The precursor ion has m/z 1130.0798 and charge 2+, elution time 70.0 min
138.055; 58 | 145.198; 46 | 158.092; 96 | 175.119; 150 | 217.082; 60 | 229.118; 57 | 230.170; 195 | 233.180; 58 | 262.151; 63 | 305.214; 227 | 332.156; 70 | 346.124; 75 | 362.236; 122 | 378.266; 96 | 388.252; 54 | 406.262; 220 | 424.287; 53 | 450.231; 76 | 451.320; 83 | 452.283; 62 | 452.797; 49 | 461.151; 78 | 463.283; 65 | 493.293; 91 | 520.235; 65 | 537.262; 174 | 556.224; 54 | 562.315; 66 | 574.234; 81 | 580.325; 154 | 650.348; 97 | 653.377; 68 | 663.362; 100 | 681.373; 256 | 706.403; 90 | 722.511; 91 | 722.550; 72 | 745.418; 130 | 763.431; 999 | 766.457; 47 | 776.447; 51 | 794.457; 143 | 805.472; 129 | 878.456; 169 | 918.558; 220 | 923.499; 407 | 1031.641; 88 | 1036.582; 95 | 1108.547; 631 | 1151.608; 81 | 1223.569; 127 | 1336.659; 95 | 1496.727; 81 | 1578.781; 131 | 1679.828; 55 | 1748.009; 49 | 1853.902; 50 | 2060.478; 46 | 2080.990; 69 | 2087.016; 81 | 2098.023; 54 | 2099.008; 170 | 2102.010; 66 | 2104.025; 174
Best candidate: [+304.2071]-TSSTLEIDTEDLISTSSR
Reliability: 99%
Theoretical neutral mass: 2258.1450 Da
Share of listed intensity explained: 70%
Bond coverage: 15 of 17
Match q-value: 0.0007
Species: Rattus norvegicus
Precursor neutral mass: 2258.145 Da
Residues whose order the peaks leave open: T9-E10, T15-S16
What each peak is: {"158.092": "y(1)-NH3+", "175.119": "y(1)+", "217.082": "int DT", "229.118": "int ID", "262.151": "y(2)+", "305.214": "intact tag", "332.156": "y(3)-NH3+", "346.124": "int DTE", "378.266": "a(1)+", "406.262": "b(1)+", "450.231": "y(4)+", "461.151": "int DTED", "493.293": "b(2)+", "520.235": "y(5)-NH3+", "537.262": "y(5)+", "562.315": "b(3)-H2O+", "580.325": "b(3)+", "650.348": "y(6)+", "653.377": "a(4)+", "663.362": "b(4)-H2O+", "681.373": "b(4)+", "745.418": "y(7)-H2O+", "763.431": "y(7)+", "766.457": "a(5)+", "776.447": "b(5)-H2O+", "794.457": "b(5)+", "878.456": "y(8)+", "923.499": "b(6)+", "1036.582": "b(7)+", "1108.547": "y(10)+", "1151.608": "b(8)+", "1223.569": "y(11)+", "1336.659": "y(12)+", "1496.727": "b(11)+", "1578.781": "y(14)+", "1679.828": "y(15)+", "1853.902": "y(17)+"}

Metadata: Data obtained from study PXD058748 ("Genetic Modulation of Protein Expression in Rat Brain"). Sample source (organism): Rattus norvegicus. The sample: material: whole brain. The digesting enzyme was trypsin. Spectra were acquired by HCD fragmentation; the instrument was Orbitrap Fusion.